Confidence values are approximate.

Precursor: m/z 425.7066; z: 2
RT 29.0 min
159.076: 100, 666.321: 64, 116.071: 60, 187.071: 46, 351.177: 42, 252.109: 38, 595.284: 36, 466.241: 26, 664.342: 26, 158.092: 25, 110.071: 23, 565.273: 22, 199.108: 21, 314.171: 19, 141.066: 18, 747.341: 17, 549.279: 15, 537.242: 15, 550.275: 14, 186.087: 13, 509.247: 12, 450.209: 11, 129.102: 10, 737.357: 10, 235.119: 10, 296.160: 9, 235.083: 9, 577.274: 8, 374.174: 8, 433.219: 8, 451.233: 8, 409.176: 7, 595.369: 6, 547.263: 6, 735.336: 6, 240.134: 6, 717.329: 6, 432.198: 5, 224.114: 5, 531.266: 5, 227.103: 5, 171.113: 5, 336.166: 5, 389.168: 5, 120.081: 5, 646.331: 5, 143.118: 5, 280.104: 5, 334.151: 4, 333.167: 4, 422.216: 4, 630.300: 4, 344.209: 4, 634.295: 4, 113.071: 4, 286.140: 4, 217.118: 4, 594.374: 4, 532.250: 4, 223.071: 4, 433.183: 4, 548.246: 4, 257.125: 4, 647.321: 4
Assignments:
| m/z | ion |
|---|---|
| 110.07 | Imm-H |
| 116.07 | y1 |
| 143.12 | internal AV-CO |
| 159.08 | a2 |
| 171.11 | internal AV |
| 187.07 | b2 |
| 199.11 | y2-H2O |
| 217.12 | y2 |
| 224.11 | internal NH-CO |
| 235.12 | internal HP |
| 252.11 | internal NH |
| 286.14 | b3 |
| 296.16 | y3-H2O |
| 314.17 | y3 |
| 336.17 | internal HPT |
| 351.18 | internal VNH |
| 422.22 | internal AVNH |
| 433.22 | y4-H2O |
| 450.21 | internal NHPT |
| 451.23 | y4 |
| 509.25 | a5 |
| 537.24 | b5 |
| 547.26 | y5-H2O |
| 548.25 | y5-NH3 |
| 565.27 | y5 |
| 634.30 | b6 |
| 646.33 | y6-H2O |
| 647.32 | y6-NH3 |
| 664.34 | y6 |
| 717.33 | b7-H2O |
| 735.34 | b7 |
Ranking:
#1 DAVNHPTP: 99%
PTMs: none
Monoisotopic mass: 849.3981 Da
Backbone bonds with an ion: 6 of 7
Species: Homo sapiens

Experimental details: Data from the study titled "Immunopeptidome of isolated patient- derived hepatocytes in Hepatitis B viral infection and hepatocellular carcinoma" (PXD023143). Species of origin: Homo sapiens. Sample conditions: extract: HLA-I bound peptides (immunoprecipitation). Sample preparation did not include digestion with a protease. Instrument and fragmentation method: Orbitrap Fusion Lumos, HCD.